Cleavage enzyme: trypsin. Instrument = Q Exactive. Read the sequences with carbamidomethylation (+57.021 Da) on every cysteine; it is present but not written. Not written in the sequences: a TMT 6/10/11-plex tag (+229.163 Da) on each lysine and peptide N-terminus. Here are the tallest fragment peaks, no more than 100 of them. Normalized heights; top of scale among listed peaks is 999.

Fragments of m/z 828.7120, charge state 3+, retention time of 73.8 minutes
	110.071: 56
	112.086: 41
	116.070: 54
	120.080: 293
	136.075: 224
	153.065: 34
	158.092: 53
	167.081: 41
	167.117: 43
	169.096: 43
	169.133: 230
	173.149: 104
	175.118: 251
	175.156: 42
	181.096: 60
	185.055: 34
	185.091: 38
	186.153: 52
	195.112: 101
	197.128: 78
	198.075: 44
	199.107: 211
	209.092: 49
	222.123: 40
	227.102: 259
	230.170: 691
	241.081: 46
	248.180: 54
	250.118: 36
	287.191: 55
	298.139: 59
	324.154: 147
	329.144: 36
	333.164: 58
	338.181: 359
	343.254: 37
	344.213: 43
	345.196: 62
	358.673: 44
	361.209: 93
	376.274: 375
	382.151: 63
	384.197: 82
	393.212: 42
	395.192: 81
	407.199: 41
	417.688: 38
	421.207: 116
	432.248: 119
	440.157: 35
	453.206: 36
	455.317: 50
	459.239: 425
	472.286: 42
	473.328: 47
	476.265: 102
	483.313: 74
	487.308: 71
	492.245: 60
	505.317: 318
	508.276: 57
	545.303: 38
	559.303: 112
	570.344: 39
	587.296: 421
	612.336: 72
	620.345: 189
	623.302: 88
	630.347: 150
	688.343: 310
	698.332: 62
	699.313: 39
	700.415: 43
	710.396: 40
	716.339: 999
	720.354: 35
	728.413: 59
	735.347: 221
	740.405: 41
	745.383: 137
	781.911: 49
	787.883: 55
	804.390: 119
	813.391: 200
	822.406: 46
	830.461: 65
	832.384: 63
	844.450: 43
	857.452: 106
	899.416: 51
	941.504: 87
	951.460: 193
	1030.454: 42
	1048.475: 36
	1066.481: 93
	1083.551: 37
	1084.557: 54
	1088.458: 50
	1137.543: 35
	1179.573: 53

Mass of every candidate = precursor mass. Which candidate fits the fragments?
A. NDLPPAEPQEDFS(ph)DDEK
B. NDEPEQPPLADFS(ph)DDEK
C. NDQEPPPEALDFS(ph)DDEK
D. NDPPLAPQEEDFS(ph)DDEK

C, which is NDQEPPPEALDFS(ph)DDEK. Matched b and y ions by option: 5 for A, 5 for B, 8 for C and 5 for D.

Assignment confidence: very high, 99%
Peaks accounted for:
376.274: y1
505.317: y2
620.345: y3
344.213: b1
459.239: b2
587.296: b3
716.339: b4
813.391: b5
487.308: y2-H2O
804.390: y5-H3PO4
951.460: y6-H3PO4
1066.481: y7-H3PO4
1179.573: y8-H3PO4
698.332: b4-H2O
699.313: b4-NH3
559.303: a3
688.343: a4
298.139: internal PEA
324.154: internal EPP
395.192: internal PPEA
421.207: internal EPPP
492.245: internal PPPEA
508.276: internal PPEAL
623.302: internal PPEALD
120.080: imm(F)
230.170: tag ion